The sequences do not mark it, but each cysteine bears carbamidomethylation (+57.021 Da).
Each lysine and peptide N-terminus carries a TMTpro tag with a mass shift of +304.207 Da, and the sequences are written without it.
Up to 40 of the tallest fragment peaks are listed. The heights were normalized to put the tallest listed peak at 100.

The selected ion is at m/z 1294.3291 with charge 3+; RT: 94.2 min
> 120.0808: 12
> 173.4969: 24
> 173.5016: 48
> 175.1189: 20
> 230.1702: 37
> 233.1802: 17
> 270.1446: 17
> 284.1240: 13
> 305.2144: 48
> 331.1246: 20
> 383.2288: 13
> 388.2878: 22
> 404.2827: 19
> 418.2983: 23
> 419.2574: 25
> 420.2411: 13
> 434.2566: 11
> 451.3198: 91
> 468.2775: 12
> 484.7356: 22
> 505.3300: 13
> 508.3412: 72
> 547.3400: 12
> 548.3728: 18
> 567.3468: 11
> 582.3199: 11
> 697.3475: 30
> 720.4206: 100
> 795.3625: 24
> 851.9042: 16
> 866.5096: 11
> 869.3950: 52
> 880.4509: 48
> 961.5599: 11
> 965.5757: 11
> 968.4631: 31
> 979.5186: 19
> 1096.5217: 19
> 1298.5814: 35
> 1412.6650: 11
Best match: NYDGDVQSDILAQGFGSLGLM[+15.9949]TSVLVCPDGK (90%)
Modified residues: oxidation on M21
Calculated monoisotopic mass: 3879.9520 Da
Intensity explained: 58%
Backbone bonds with an ion: 12 of 30
Order not fixed by the main ion series: G4-D5, S8-D9, I10-L25, P28-D29
Matched peaks: y1 451.3198 | y2 508.3412 | y4 720.4206 | y5 880.4509 | y6 979.5186 | b1 419.2574 | b2 582.3199 | b3 697.3475 | b5 869.3950 | b6 968.4631 | b7 1096.5217 | b9 1298.5814 | internal QSD 331.1246 | immonium F 120.0808 | whole tag 305.2144

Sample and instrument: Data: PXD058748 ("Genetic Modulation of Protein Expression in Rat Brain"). Organism(s): Rattus norvegicus. Proteolytic enzyme: trypsin. Precursors were fragmented using HCD; instrument: Orbitrap Fusion.